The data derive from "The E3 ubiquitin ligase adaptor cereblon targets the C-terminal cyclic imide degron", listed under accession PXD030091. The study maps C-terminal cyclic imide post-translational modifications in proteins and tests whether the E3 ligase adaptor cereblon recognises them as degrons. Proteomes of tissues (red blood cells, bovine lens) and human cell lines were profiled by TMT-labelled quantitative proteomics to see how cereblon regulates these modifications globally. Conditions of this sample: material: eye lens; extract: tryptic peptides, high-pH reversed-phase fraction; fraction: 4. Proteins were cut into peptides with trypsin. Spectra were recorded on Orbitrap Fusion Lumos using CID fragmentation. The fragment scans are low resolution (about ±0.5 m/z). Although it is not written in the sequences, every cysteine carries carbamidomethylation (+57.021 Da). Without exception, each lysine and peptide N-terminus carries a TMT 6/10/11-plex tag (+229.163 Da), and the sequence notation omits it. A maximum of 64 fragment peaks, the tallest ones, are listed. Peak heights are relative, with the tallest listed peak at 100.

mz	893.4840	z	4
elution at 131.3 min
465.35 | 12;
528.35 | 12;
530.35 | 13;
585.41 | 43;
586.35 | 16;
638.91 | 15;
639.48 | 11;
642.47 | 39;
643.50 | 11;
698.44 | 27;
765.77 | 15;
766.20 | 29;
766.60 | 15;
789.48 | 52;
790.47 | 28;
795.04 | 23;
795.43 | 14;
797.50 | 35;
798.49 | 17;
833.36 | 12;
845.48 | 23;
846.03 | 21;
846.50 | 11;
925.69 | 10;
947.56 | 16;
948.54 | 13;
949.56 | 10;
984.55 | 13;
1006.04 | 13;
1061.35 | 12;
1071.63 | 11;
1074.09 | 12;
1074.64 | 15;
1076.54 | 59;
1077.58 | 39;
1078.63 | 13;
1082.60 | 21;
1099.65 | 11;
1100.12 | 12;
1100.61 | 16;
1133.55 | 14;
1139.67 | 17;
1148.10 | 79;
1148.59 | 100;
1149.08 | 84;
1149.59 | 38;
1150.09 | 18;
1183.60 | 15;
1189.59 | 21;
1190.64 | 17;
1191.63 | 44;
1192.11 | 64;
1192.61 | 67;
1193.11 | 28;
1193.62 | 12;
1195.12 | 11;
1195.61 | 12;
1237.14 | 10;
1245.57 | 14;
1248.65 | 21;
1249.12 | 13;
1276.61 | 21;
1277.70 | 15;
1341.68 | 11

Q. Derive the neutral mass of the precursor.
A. 3569.907 Da, i.e. (m/z − 1.00728) × 4.

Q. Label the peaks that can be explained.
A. 1148.59 (y19++) | 1192.11 (y20++) | 1076.54 (b9) | 789.48 (b6) | 585.41 (y5) | 642.47 (b5) | 1077.58 (b9 isotope) | 797.50 (y7) | 790.47 (b6 isotope) | 698.44 (y6) | 795.04 (y20+++) | 1276.61 (b11) | 1189.59 (b10) | 1082.60 (y9) | 1248.65 (y21++ or a11) | 1190.64 (b10 isotope) | 798.49 (y7 isotope) | 586.35 (y5 isotope) | 947.56 (b8) | 1277.70 (b11 isotope) | 1183.60 (y10) | 1245.57 (b21++) | 1006.04 (y16++) | 528.35 (y4) | 1074.09 (b17++) | 643.50 (b5 isotope) | 1341.68 (y23++) | 1099.65 (y18++)

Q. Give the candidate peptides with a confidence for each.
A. VANGAFTGEISPGMIKDLGATWVVLGHSER
Assignment confidence: 99%

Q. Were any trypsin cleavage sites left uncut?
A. The chain stayed uncut after K16, which makes 1.

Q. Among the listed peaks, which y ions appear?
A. y4, y5, y6, y7, y9, y10, y16, y18, y19, y20 and y23.

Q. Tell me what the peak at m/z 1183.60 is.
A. m/z 1183.60 corresponds to y10, i.e. the last 10 residues (TWVVLGHSER), charge 1+.